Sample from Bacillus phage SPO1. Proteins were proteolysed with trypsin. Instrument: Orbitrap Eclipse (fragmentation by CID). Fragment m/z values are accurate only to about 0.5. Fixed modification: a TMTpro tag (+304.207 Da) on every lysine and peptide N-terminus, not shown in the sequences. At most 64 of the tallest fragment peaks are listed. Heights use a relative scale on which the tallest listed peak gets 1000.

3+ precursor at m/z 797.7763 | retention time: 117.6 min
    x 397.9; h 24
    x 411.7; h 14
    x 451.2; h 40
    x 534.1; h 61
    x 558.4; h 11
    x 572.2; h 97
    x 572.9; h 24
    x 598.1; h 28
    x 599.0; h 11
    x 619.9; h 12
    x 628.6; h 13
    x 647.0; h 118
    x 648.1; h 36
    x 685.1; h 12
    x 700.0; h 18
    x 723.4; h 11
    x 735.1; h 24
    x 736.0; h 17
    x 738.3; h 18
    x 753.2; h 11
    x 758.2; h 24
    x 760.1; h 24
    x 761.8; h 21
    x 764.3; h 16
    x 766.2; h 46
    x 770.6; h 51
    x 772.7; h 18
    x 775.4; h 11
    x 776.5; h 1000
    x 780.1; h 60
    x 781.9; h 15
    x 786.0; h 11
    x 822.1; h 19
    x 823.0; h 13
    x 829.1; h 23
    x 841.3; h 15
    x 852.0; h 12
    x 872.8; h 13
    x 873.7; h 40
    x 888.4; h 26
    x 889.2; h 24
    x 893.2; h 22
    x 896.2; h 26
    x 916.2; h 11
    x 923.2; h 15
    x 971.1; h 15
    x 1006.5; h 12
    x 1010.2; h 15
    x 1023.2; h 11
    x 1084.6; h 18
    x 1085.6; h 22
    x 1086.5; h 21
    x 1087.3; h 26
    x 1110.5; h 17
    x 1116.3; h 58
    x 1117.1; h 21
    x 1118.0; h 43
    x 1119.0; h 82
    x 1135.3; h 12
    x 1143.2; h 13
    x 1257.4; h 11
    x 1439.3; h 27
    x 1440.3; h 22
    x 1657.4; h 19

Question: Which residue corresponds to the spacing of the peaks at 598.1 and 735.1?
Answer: Difference 137.0, in line with histidine (H) (residue mass 137.1).

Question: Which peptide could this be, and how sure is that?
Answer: TLQPGDQVILEASHM(+15.99)K (confident, 99%)

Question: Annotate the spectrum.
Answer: 451.2 y1, 572.2 b8++, 598.1 y2, 599.0 y2 M+1, 647.0 b3, 648.1 b3 M+1, 735.1 y3, 776.5 b12-H2O++, 893.2 y5

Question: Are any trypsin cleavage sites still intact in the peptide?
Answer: None.

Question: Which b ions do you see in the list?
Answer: b3 and b8.